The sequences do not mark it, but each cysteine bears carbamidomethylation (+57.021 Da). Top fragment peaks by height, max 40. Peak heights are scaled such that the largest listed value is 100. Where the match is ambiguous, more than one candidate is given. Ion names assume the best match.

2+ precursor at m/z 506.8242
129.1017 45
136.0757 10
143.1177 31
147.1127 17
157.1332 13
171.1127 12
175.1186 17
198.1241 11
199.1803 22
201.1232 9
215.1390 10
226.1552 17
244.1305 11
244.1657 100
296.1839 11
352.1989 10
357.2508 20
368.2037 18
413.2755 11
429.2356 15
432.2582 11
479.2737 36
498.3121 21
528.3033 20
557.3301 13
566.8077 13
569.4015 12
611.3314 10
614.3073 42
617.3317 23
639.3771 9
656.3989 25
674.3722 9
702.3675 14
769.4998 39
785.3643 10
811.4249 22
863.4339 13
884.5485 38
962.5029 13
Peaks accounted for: {"147.1127": "y1 +K", "244.1657": "y2 +P", "357.2508": "y3 +L", "569.4015": "y5 +IV", "884.5485": "y8 +DTV", "244.1305": "b2 +KD", "557.3301": "b5 +TVI", "656.3989": "b6 +V", "129.1017": "y1-H2O", "226.1552": "y2-H2O", "639.3771": "b6-NH3", "498.3121": "p-NH3++", "413.2755": "int. TVIV", "429.2356": "int. DTVI"}
Hits:
#1 KDTVIVLPK (secure)
Mods: none | Chemical formula: C47H85N11O13 | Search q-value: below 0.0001 | Protein's organism: Mycobacterium tuberculosis | Neutral mass: 1011.634 Da | Order not fixed by the main ion series: T3-V4

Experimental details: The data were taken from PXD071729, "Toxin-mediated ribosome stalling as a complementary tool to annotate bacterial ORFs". Sample species: Mycobacterium tuberculosis H37Rv. Peptides were generated by digestion with trypsin. The instrument used was Orbitrap Eclipse.